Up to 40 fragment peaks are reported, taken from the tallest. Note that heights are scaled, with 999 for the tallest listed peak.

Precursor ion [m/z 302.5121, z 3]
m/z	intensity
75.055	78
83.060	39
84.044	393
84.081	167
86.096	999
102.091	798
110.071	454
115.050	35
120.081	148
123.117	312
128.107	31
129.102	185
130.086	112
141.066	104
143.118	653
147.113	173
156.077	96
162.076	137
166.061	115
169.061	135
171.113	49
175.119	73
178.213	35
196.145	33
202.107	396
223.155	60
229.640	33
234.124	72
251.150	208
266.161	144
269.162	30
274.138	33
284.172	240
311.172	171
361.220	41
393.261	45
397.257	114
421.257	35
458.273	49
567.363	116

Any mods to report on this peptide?
Yes, this peptide has cyclisation to pyroglutamate on the N-terminus.

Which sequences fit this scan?
[-18.0106]-EGGIGIIHK - very high

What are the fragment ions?
86.10: immonium L/I, 110.07: immonium H, 84.04: a1, 284.17: y2, 129.10: y1-H2O, 147.11: y1, 84.08: immonium K-NH3, 266.16: y2-H2O, 169.06: b2, 567.36: y5, 397.26: y3, 130.09: y1-NH3, 141.07: a2, 421.26: int. GIIH

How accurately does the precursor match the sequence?
The error is +1.6 ppm, given a calculated m/z of 302.5116.